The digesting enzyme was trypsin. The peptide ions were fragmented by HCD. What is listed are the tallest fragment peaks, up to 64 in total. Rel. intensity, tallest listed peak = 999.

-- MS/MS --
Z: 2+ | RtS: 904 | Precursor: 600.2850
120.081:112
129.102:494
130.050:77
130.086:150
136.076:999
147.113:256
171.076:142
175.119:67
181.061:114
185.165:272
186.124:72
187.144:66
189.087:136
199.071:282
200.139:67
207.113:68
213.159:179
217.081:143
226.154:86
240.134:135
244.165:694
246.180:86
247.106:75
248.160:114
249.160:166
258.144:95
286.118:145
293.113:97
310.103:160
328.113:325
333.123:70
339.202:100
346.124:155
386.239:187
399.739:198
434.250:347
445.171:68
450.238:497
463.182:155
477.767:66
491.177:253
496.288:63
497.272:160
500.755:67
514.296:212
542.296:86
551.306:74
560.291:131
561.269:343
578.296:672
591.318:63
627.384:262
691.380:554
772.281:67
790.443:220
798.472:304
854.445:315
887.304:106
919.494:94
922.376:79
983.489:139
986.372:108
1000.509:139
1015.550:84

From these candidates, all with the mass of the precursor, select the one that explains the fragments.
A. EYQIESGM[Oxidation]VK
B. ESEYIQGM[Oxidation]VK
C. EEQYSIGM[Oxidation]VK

Option B. Matched b and y ions: 4 for A, 9 for B and 3 for C.

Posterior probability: 0.99
What each peak is: y1-H2O at 129.102, y1-NH3 at 130.086, imm. Y at 136.076, y1 at 147.113, a2 at 189.087, b2-H2O at 199.071, b2 at 217.081, y2 at 246.180, internal-EY at 293.113, b3-H2O at 328.113, internal-QGM[Oxidation] at 333.123, b3 at 346.124, y4-CH4SO at 386.239, y4 at 450.238, b4-H2O at 491.177, y5-CH4SO at 514.296, y5-NH3 at 561.269, y5 at 578.296, y6-CH4SO at 627.384, y6 at 691.380, y7-CH4SO at 790.443, y7 at 854.445, y8-CH4SO at 919.494, y8 at 983.489